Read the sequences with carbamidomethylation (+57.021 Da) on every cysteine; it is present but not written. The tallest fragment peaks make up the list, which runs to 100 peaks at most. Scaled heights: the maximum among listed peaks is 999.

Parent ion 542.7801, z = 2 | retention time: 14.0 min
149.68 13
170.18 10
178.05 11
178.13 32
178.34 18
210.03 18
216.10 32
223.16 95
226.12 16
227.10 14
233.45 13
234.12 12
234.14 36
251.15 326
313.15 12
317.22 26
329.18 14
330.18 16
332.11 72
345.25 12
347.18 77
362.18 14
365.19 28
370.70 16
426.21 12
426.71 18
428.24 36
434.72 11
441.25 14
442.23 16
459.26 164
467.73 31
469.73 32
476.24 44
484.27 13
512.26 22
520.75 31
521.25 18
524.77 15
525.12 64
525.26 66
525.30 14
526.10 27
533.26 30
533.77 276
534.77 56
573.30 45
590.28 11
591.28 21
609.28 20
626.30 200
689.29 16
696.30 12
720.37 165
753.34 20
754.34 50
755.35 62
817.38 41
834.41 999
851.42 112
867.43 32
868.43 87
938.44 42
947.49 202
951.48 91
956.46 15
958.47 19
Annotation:
internal-QS: 216.10
a2: 223.16
internal-PQ: 226.12
y2: 234.14
b2: 251.15
internal-PQS: 313.15
b3-H2O: 347.18
b6++: 362.18
b3: 365.19
b7++: 426.21
y4-H2O: 441.25
y4-NH3: 442.23
y4: 459.26
b8++: 469.73
a4: 484.27
b4: 512.26
precursor-H2O++: 533.77
y5: 573.30
b5-NH3: 609.28
b5: 626.30
y6: 720.37
y7-NH3: 817.38
y7: 834.41
b7: 851.42
b8: 938.44
y8: 947.49
Top candidate: HLNFNPQSK
Match confidence: 99%
Modified residues: none; Calculated mass: 1083.5461 Da; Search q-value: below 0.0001; From protein: Transketolase (tkt, P66962); Location: 46-54; Precursor neutral mass: 1083.546 Da; Order taken from the database: none

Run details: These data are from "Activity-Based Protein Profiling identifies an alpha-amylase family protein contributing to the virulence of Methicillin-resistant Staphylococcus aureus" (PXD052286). Source organism: Staphylococcus aureus. Live cells labelled with biotinylated probes (2 µM) or DMSO, lysed in RIPA, streptavidin enrichment, on-bead trypsin digestion, C18 cleanup; nanoLC C18 60 min gradient, Orbitrap Exploris 480 DDA Top20; Proteome Discoverer 2.5. Recorded for this sample: strain: USA300 JE2; material: cells; medium: tryptic soy agar with 100 mM MgCl2; time: 24 h growth; extract: streptavidin enrichment of probe-labelled proteins. Enzyme: trypsin. Acquired with CID fragmentation.